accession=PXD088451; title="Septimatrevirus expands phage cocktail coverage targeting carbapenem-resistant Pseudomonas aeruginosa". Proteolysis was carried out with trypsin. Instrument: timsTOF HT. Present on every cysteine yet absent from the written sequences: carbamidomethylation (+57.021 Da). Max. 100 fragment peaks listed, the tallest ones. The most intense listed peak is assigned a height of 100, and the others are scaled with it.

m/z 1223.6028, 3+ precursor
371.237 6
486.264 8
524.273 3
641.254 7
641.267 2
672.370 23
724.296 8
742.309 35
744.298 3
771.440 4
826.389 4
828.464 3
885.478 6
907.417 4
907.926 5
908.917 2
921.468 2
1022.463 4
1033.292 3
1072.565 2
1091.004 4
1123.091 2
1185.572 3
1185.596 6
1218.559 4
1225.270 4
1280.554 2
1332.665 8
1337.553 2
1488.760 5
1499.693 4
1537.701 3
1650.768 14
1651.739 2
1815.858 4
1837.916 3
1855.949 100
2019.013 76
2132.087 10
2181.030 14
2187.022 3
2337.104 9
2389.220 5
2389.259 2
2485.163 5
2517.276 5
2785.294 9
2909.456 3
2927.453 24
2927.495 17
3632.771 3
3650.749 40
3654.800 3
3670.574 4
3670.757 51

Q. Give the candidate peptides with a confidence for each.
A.
#1 YEGQYTPPSEQGSLIYPGNVGVFNWGGVSVDPVR, 0.99

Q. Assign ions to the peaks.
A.
- y3, 371.237
- y4, 486.264
- b5, 641.254
- y6, 672.370
- b6-H2O, 724.296
- b6, 742.309
- y7, 771.440
- y8, 828.464
- y9, 885.478
- y21^2, 1123.091
- y11, 1185.596
- b11, 1280.554
- y12, 1332.665
- b12, 1337.553
- y14, 1488.760
- b14, 1537.701
- b15, 1650.768
- y18-H2O, 1837.916
- y18, 1855.949
- y19, 2019.013
- y20, 2132.087
- b20, 2181.030
- b22, 2337.104
- y23, 2389.220
- y24, 2517.276
- y28-H2O, 2909.456
- y28, 2927.453